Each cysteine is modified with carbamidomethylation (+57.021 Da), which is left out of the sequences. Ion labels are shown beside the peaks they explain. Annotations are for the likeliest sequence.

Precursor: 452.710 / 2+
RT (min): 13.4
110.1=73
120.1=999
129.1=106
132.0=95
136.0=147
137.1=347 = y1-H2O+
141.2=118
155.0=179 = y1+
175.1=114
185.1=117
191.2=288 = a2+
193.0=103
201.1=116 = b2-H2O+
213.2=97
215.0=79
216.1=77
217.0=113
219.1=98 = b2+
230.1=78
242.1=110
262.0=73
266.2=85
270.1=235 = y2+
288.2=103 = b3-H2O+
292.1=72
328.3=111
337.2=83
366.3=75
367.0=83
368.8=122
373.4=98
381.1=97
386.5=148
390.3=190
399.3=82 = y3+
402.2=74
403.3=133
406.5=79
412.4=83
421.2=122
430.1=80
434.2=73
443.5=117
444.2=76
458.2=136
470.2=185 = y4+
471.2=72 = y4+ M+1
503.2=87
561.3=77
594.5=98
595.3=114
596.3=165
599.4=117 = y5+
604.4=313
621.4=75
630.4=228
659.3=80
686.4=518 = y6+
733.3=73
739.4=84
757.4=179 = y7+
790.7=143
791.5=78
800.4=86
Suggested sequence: FASEAEDK(+8.01)
Estimated probability: 0.99
Not ruled out: none
Modified residues: a heavy SILAC label on K8 | Theoretical neutral mass: 903.4065 Da | Intensity explained: 28% | Cleavages seen: 7 of 7 | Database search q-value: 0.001 | From protein: Leucine--tRNA ligase, cytoplasmic (LARS1, Q9P2J5) | Protein positions: 1040-1047 | Taxon: Homo sapiens | Observed mass: 903.405 Da | Stretches of unproven order: none

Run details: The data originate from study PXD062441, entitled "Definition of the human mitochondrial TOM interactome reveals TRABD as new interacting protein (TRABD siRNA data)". Sample origin: Homo sapiens. Proteins were cut into peptides with trypsin. Mass spectrometer: Orbitrap Ascend. Fragmentation method: HCD. MS2 resolution: low (0.5 m/z tolerance).